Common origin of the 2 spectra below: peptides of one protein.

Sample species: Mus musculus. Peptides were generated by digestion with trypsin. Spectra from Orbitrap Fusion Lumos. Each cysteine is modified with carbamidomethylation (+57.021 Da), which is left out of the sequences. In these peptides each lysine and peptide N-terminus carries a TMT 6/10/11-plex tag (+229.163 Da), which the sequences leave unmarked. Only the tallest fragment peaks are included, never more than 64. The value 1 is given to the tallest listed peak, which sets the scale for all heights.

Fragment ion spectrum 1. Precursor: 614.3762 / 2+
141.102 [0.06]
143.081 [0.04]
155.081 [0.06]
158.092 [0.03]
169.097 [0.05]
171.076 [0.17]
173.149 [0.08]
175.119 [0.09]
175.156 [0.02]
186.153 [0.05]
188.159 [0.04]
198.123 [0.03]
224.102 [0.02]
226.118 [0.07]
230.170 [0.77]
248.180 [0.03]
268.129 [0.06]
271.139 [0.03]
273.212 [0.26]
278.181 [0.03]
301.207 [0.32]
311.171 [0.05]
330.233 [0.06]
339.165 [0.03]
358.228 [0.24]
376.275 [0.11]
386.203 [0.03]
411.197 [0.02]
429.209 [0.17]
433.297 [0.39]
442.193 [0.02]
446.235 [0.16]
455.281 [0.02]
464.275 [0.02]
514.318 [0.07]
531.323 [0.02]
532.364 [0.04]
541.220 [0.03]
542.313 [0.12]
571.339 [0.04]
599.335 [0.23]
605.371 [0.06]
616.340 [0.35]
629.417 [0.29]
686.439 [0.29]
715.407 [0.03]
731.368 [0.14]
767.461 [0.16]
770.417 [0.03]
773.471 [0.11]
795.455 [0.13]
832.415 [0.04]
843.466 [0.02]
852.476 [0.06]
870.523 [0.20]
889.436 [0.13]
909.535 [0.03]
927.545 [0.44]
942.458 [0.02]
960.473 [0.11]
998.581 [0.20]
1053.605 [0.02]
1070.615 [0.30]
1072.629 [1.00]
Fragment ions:
376.28  y1 +K
433.30  y2 +G
532.36  y3 +V
629.42  y4 +P
686.44  y5 +G
773.47  y6 +S
870.52  y7 +P
927.55  y8 +G
464.28  y8²⁺
301.21  b1 +A
358.23  b2 +G
455.28  b3 +P
542.31  b4 +S
599.34  b5 +G
795.46  b7 +PV
852.48  b8 +G
909.54  y8-H2O
273.21  a1
330.23  a2
514.32  a4
571.34  a5
767.46  a7
605.37  parent-H2O²⁺
155.08  int GP
311.17  int GPVG
339.17  int PSGP
230.17  cleaved tag
Match: AGPSGPVGK
Match probability: 99%

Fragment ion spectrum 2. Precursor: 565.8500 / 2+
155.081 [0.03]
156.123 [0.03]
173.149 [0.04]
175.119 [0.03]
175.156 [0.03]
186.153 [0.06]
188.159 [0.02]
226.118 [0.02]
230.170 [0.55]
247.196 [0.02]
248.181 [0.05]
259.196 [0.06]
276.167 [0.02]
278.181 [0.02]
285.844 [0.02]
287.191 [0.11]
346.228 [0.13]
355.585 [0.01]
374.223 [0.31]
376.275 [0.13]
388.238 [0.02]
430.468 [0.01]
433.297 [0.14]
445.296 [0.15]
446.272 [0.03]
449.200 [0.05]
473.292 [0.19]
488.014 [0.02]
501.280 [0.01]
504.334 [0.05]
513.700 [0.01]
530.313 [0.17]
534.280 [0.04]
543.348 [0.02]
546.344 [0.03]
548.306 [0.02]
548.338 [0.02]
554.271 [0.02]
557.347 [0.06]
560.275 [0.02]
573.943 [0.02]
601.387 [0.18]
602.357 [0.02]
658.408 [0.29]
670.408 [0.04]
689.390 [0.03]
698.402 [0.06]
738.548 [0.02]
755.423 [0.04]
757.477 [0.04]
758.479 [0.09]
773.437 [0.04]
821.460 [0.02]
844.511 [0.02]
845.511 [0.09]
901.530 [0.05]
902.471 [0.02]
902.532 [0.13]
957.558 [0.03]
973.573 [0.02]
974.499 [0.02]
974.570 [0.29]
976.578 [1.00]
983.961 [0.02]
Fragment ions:
376.28  y1 +K
433.30  y2 +G
504.33  y3 +A
601.39  y4 +P
658.41  y5 +G
757.48  y6 +V
844.51  y7 +S
287.19  b1 +G
374.22  b2 +S
473.29  b3 +V
530.31  b4 +G
698.40  b6 +PA
755.42  b7 +G
259.20  a1
346.23  a2
445.30  a3
670.41  a6
226.12  int GPA
230.17  cleaved tag
Match: GSVGPAGK
Match probability: 99%

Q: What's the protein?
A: Collagen alpha-2(I) chain (Col1a2, Q01149).

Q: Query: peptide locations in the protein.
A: GSVGPAGK (973-980), AGPSGPVGK (1062-1070).

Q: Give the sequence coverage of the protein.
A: The sequence coverage is 17 of 1372 residues, equal to 1%.